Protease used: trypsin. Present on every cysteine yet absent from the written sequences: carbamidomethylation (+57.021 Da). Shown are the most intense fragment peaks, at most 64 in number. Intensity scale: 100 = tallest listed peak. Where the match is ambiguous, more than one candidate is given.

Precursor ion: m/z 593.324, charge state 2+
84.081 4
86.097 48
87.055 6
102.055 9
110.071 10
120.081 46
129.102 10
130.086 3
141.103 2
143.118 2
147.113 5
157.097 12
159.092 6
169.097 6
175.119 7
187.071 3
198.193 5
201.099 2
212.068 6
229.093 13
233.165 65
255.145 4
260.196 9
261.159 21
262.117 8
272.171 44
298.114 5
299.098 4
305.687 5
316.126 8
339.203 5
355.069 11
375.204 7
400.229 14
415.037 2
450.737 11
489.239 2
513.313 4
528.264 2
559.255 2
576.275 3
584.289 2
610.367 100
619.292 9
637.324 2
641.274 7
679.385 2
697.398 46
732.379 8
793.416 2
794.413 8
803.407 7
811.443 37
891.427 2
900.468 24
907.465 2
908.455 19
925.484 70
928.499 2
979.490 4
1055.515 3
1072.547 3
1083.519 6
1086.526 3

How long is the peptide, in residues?
10 residues in total.

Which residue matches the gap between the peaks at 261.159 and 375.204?
A residue mass of 114.043, that of asparagine (N), matches the observed gap of 114.045.

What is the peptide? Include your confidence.
LFNNSPIQPR
Certainty: high, 99%

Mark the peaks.
immonium L/I = 86.097; immonium N = 87.055; immonium F = 120.081; y1 = 175.119; NN-CO internal = 201.099; NN internal = 229.093; a2 = 233.165; y2-NH3 = 255.145; b2 = 261.159; FN internal = 262.117; y2 = 272.171; NNS-H2O internal = 298.114; y5^2+ = 305.687; NNS internal = 316.126; PIQ internal = 339.203; b3 = 375.204; y3 = 400.229; y4 = 513.313; y9-NH3^2+ = 528.264; b5-NH3 = 559.255; b5 = 576.275; y5 = 610.367; y6-H2O = 679.385; y6 = 697.398; y7-NH3 = 794.413; y7 = 811.443; y8-H2O = 907.465; y8-NH3 = 908.455; y8 = 925.484; y9-NH3 = 1055.515; y9 = 1072.547
Likely co-fragmented peptide: VGEPALEDDLK, 2+, precursor 593.30. Ions: y1 = 147.113; b2 = 157.097; y2 = 260.196; y5 = 619.292; y6 = 732.379; y8 = 900.468; y10 = 1086.526